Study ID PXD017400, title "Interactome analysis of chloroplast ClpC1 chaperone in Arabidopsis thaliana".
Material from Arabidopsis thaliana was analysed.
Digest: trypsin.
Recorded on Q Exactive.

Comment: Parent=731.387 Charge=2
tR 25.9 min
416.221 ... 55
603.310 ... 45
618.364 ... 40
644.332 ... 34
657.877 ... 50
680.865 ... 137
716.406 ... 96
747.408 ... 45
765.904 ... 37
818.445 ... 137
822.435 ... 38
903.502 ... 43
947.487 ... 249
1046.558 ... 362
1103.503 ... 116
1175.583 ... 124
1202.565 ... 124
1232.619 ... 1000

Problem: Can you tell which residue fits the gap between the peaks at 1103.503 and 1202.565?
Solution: The match is valine (V): gap 99.062, residue mass 99.068.

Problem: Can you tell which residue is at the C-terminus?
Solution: It is lysine (K).

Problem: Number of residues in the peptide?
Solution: 14 residues.

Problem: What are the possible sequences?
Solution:
* TKGEVEAEMAGVLK [0.99]

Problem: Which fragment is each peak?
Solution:
618.364	y6
644.332	b6
680.865	y13++
747.408	y7
818.445	y8
947.487	y9
1046.558	y10
1103.503	b11
1202.565	b12
1232.619	y12

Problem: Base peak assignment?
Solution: What appears at m/z 1232.619 is y12, namely the last 12 residues (GEVEAEMAGVLK), charge 1+.

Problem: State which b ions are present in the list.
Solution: b6, b11 and b12.